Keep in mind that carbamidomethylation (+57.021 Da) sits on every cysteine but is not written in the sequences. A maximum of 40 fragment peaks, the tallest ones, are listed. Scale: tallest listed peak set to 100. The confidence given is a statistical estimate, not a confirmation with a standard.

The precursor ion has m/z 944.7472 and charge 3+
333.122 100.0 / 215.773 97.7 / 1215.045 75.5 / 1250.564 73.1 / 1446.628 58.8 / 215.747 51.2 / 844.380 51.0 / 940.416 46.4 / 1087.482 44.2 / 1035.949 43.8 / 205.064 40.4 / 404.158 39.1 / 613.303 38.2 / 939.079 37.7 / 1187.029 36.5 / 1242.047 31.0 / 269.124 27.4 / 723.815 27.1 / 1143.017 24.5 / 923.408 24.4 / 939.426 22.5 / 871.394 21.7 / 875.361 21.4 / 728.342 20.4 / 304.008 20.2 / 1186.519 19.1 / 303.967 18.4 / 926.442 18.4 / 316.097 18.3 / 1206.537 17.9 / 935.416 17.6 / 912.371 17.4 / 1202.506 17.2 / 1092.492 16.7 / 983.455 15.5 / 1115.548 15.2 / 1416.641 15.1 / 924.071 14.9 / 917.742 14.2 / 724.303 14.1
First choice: M[Oxidation]GQAGSTISNSHAQPFDFPDDHQNSK
Reliability: confident, 99%
PTMs: oxidation on M1
Molecular formula: C118H174N36O44S
Error: -0.3 ppm
Bonds covered: 14 of 25
Protein match: Gap junction alpha-1 protein (GJA1, P18246)
Location: 321-346
Species: Bos taurus
Order not shown by the fragments: M1-G2, S9-N10, S11-Q14, P15-F16, P19-D20, H22-K26
Annotated peaks: b3 at 333.122, y22++ at 1215.045, y23++ at 1250.564, y12 at 1446.628, y8 at 940.416, y9 at 1087.482, y18++ at 1035.949, b2 at 205.064, b4 at 404.158, y5 at 613.303, p-NH3+++ at 939.079, y21++ M+1 at 1187.029, y23-NH3++ at 1242.047, b3-CH4SO at 269.124, y12++ at 723.815, y20++ at 1143.017, y6 at 728.342, y21++ at 1186.519, b3-NH3 at 316.097, y22-NH3++ at 1206.537, y16++ at 935.416, y10 at 1202.506, y19++ at 1092.492

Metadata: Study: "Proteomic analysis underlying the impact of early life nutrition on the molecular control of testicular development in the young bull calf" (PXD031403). The specimen is from Bos taurus. Recorded for this sample: material: testes parenchyma. Protease used: trypsin. Fragment spectra were generated by HCD and measured on Q Exactive.